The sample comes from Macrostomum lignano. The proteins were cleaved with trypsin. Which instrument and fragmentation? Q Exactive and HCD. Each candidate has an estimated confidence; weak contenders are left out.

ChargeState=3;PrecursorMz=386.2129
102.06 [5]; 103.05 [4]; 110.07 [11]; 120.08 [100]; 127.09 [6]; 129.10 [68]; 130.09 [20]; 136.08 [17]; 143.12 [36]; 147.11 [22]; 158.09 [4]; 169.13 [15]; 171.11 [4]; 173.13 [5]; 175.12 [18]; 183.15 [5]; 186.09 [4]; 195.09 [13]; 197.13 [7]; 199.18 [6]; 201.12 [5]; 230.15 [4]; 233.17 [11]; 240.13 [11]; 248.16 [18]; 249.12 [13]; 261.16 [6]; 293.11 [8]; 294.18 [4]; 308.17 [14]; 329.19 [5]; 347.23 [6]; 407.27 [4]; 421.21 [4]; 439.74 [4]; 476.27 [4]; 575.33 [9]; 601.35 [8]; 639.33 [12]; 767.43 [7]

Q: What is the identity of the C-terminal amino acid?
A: Lysine (K).

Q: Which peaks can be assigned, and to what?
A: 147.11: y1+, 248.16: y2+, 347.23: y3+, 476.27: y4+, 639.33: y5+, 767.43: y6+, 261.16: b2+, 129.10: y1-H2O+, 130.09: y1-NH3+, 230.15: y2-H2O+, 439.74: y7-H2O++, 233.17: a2+, 173.13: VT-CO internal, 201.12: VT internal, 293.11: YE internal, 421.21: EKY internal, 102.06: E immonium, 120.08: F immonium, 136.08: Y immonium

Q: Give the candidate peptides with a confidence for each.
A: LFEKYEVTK, probability 0.99

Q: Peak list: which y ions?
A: y1, y2, y3, y4, y5 and y6.

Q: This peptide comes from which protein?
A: SH3 domain-containing protein (BOX15_Mlig018154g1, A0A267GU25), residues 258 to 266 (other genes whose proteins hold it: 2).

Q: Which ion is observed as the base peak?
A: The peak at m/z 120.08 is F immonium: the immonium ion of phenylalanine.

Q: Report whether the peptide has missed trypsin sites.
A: 1, C-terminal to K4.